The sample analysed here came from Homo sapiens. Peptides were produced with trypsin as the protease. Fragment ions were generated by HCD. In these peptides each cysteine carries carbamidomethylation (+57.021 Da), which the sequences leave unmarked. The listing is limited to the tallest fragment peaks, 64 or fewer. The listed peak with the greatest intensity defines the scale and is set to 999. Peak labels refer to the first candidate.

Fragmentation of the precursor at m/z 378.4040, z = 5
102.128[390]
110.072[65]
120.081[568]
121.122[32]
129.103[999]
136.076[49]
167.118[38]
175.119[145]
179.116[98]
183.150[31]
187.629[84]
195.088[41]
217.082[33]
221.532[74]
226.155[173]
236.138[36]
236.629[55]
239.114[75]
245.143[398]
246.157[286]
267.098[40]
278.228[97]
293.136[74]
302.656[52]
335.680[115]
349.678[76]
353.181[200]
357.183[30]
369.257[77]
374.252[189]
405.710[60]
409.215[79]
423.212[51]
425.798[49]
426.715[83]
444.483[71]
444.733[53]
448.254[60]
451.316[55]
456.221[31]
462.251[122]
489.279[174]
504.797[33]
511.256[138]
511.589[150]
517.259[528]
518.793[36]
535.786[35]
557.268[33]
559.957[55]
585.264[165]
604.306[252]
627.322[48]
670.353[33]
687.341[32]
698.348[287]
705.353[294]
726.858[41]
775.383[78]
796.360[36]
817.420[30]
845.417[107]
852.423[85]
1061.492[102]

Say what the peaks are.
y1 +R 175.119; y2 +A 246.157; y3 +K 374.252; y3 2+ 187.629; y4 +D 489.279; y4 2+ 245.143; y5 +D 604.306; y5 2+ 302.656; y6 +T 705.353; y6 2+ 353.181; y7 +F 852.423; y7 2+ 426.715; y12 2+ 726.858; y13 2+ +P 775.383; y13 3+ 517.259; y14 3+ +K 559.957; b8 2+ 462.251; b9 2+ +L 518.793; y3-NH3 2+ 179.116; y4-H2O 2+ 236.138; y4-NH3 2+ 236.629; y6-H2O 687.341; a2 183.150; internal TD 217.082; internal PK 226.155; internal PSRD 456.221; internal PSRDE 585.264; internal PSRDEL 698.348; Imm-F 120.081

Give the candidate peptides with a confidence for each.
LPKPSRDELFTDDKAR, probability 0.99

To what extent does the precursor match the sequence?
That is an error of -0.7 ppm, since the calculated m/z is 378.4043.

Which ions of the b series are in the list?
b8 and b9.